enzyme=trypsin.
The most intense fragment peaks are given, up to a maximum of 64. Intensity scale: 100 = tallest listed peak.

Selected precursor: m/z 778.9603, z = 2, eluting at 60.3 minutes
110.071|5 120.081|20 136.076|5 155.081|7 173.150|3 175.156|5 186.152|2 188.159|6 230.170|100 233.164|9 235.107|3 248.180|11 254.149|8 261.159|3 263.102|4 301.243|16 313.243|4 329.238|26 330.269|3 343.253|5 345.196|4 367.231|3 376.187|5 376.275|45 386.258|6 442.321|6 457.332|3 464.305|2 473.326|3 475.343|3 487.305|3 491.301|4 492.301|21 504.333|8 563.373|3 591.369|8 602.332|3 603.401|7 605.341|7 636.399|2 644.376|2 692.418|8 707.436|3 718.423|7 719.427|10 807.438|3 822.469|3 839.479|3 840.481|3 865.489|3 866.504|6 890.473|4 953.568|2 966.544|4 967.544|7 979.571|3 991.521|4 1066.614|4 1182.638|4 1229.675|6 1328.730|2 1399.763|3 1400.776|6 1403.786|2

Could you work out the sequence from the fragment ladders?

A precursor at m/z 778.9603 with charge 2+ means a neutral mass of 1555.906 Da.

y ladder as read from the C-terminus, with water plus a proton (19.018) as the base:
y1 376.275: +357.257 = K(+229.16)
y2 491.301: +115.026 = D
y3 605.341: +114.040 = N
y4 718.423: +113.082 = L/I
y5 865.489: +147.066 = F
y6 966.544: +101.055 = T
Last y -> MH+ (whole peptide): 590.37 = unidentified residues

b series, read from the N-terminus, beginning at a proton (1.007):
b1 329.238: +328.231 = V with the terminal +229.16
b2 492.301: +163.063 = Y
b3 591.369: +99.068 = V
b4 692.418: +101.049 = T
b5 839.479: +147.061 = F
b7 1066.614: +227.135 = a mass that would fit A + R, or L/I + N, or Q + V
MH+ less water exceeds the last b ion by 472.29, corresponding to a mass that would fit D + K(+229.16)

Peptide: (+229.16)-VYVTFLNDK(+229.16) | calculated mass: 1555.902 Da. Telling L from I takes more than these masses.

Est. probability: 99%
Ions assigned: y1 = 376.275 | y2 = 491.301 | y3 = 605.341 | y4 = 718.423 | y5 = 865.489 | y6 = 966.544 | b1 = 329.238 | b2 = 492.301 | b3 = 591.369 | b4 = 692.418 | b5 = 839.479 | b7 = 1066.614 | a1 = 301.243 | a2 = 464.305 | a3 = 563.373 | imm F = 120.081 | imm Y = 136.076 | whole tag = 230.170 | b5 isotope = 840.481